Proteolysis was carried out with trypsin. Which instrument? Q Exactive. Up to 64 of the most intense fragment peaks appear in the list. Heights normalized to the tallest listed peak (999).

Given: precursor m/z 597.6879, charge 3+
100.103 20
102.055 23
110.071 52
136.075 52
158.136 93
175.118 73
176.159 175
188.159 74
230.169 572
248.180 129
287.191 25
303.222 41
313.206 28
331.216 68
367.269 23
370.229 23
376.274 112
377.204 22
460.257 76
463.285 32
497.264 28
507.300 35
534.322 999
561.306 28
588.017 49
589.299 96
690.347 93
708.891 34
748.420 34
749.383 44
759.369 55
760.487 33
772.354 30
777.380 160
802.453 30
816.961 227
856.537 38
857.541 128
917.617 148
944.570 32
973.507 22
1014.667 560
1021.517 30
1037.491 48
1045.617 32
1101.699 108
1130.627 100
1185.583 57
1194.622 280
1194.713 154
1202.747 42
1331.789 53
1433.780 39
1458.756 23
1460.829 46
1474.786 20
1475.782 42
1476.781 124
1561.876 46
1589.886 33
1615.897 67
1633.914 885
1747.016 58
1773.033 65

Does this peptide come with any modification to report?
Modified: yes (a TMT 6/10/11-plex tag on the N-terminus, a TMT 6/10/11-plex tag on K9 and a TMT 6/10/11-plex tag on K10).

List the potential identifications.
{"(+229.16)-TEETSPPSK(+229.16)K(+229.16)": "firm, 99%"}

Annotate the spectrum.
imm E 102.055 | whole tag 230.169 | a1 303.222 | b1 331.216 | y2 2+ 367.269 | y1 376.274 | b2 460.257 | a3 561.306 | b3 589.299 | b4 690.347 | a5 749.383 | b5-H2O 759.369 | b5 777.380 | y4 917.617 | y5 1014.667 | y6 1101.699 | y7 1202.747 | y8 1331.789 | y9 1460.829

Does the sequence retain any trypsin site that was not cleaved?
1, namely after K9.

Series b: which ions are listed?
b1, b2, b3, b4 and b5.

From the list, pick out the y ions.
y1, y2, y4, y5, y6, y7, y8 and y9.

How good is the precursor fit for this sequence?
+1.4 ppm, based on a calculated m/z of 597.6871.